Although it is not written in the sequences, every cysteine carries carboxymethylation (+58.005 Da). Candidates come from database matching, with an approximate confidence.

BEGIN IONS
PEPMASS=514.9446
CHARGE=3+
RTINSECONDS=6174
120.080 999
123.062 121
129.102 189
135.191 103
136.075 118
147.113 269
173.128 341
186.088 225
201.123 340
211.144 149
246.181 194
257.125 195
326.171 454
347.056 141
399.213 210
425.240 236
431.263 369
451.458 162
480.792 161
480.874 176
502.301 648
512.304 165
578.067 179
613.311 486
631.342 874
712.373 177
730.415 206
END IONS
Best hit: DPIVMGVTVEAGQVK
Reliability: very high, 99%
PTMs: none
Calculated monoisotopic mass: 1541.8123 Da
Mass error: -0.2 ppm
Intensity explained: 68%
Protein: Eukaryotic translation initiation factor 5B (EIF5B, O60841)
Species: Homo sapiens
Annotated peaks:
y1-H2O: 129.102
y1: 147.113
internal VT-CO: 173.128
internal GQ: 186.088
internal VT: 201.123
internal PI: 211.144
y2: 246.181
internal AGQ: 257.125
b3: 326.171
b4: 425.240
y4: 431.263
y5: 502.301
b6: 613.311
y6: 631.342
b7: 712.373
y7: 730.415

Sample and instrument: Organism(s): Homo sapiens. Sample details: material: immortalized podocytes, streptavidin pulldown. The proteins had been digested by trypsin. Acquired on Orbitrap Fusion.